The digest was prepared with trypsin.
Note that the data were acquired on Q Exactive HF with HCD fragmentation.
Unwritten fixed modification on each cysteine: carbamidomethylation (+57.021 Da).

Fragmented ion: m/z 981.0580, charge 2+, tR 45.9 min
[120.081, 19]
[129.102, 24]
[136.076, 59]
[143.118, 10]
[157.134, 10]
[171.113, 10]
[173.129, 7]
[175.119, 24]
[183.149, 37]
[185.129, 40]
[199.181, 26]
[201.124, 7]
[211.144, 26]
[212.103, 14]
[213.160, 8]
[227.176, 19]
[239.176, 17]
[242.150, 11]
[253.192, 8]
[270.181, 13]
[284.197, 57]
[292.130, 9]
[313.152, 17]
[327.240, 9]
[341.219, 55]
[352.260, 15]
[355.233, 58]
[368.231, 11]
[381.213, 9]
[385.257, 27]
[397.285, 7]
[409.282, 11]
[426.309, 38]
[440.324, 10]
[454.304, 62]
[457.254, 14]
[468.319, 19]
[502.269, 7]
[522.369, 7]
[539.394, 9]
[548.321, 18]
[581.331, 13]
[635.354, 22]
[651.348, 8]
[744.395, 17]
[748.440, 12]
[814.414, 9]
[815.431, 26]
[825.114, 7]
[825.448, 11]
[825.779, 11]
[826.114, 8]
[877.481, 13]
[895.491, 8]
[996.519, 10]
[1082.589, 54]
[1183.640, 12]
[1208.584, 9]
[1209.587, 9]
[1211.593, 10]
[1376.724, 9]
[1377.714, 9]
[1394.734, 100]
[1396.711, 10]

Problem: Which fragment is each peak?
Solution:
y13 1394.734
b5 454.304
Y immonium 136.076
b3 284.197
int. AVLG 341.219
y10 1082.589
b2 185.129
a5 426.309
int. IP-28 183.149
y7 815.431
int. IP 211.144
y1-18 129.102
F immonium 120.081
y6 744.395
int. PNT 313.152
int. PN 212.103
y5 581.331
int. VLG 270.181
y11 1183.640
int. GIA 242.150
a2 157.134
int. AV 171.113
int. AV-28 143.118
y3 381.213
y13-17 1377.714
y13-18 1376.724
int. VL 213.160
b4 397.285
int. SI 201.124
int. PGIAY 502.269
int. SI-28 173.129

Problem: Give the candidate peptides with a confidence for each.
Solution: IAVLGIPNTPGIAYSIFSK, probability 99%

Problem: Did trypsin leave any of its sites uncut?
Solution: Count: 0.

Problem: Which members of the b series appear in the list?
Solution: b2, b3, b4 and b5.

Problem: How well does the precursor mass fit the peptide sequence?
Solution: Compared with the calculated m/z (981.0590), the error amounts to -1.0 ppm.

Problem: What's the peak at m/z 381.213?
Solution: The annotation at m/z 381.213 is y3, which stands for the last 3 residues (FSK), charge 1+.